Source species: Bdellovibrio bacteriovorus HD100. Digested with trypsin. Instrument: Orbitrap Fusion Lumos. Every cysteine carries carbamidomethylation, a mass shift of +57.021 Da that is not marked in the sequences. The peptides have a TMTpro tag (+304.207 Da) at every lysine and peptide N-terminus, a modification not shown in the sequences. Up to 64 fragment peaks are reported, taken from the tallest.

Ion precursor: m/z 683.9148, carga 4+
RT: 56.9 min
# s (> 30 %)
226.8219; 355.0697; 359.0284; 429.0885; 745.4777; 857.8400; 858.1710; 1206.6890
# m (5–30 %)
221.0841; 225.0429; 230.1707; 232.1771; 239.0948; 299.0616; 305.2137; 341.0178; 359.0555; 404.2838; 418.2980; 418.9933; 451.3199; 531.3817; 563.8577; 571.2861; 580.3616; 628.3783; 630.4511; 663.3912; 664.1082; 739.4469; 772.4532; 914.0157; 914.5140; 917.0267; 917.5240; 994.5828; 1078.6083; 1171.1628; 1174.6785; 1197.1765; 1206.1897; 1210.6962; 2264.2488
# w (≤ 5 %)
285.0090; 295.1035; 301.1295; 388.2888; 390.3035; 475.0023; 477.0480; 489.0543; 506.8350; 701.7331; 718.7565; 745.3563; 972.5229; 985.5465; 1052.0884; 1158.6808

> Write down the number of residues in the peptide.
Residues: 13.

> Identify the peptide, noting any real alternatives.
{"LLVDGKQDENKEK": "99%"}

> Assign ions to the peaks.
745.4777 = b4; 451.3199 = y1; 663.3912 = y9 3+; 305.2137 = intact tag; 418.2980 = b1; 531.3817 = b2; 628.3783 = y5 2+; 739.4469 = b8 2+; 630.4511 = b3; 580.3616 = y2; 563.8577 = y4 2+; 994.5828 = y9 2+; 772.4532 = y12 3+; 701.7331 = y10 3+; 390.3035 = a1; 1052.0884 = y10 2+; 506.8350 = y3 2+

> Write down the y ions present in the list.
y1, y2, y3, y4, y5, y9, y10 and y12.